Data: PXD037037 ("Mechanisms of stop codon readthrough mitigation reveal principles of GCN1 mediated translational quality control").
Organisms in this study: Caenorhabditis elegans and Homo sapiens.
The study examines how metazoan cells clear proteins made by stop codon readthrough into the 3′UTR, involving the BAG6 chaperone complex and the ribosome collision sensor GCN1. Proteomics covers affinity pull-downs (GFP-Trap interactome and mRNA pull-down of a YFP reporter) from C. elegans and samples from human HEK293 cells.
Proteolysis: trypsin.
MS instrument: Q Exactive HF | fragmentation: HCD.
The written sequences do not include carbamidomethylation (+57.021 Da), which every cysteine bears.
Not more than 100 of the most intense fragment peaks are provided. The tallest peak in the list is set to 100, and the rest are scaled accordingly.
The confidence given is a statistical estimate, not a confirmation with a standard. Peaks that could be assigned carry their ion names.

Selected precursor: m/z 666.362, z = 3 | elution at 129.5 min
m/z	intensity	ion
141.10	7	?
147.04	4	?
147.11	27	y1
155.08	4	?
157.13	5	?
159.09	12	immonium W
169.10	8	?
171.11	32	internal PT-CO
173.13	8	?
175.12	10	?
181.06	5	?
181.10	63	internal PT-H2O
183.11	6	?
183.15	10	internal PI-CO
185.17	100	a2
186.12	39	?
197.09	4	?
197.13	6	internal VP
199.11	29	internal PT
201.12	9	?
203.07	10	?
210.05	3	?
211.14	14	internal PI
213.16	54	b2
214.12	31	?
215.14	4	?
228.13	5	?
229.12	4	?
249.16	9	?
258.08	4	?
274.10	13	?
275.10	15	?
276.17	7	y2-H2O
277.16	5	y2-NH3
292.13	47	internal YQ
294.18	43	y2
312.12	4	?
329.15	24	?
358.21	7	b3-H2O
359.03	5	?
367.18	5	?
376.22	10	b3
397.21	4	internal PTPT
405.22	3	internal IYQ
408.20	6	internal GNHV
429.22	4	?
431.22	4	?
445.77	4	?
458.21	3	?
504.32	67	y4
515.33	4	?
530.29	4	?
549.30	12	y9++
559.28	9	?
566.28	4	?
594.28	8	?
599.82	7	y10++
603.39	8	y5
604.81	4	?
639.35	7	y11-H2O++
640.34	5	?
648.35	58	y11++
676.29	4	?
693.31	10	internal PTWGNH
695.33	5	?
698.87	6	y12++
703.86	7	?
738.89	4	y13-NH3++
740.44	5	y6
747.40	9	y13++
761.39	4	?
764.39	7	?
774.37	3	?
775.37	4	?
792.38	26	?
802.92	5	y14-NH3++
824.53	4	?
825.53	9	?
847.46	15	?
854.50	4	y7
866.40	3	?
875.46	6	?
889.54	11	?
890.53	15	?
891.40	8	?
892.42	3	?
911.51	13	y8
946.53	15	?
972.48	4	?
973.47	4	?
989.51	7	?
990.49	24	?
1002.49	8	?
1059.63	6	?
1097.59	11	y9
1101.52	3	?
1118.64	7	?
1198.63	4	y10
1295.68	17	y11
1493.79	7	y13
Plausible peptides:
  VIYQPTPTWGNHVPIFK [99%]
Mods: none; Calculated mass: 1996.0571 Da; Share of listed intensity explained: 59%; Bond coverage: 14 of 16; Protein match: Aspartate aminotransferase (got-2.2, Q17994); Protein's organism: Caenorhabditis elegans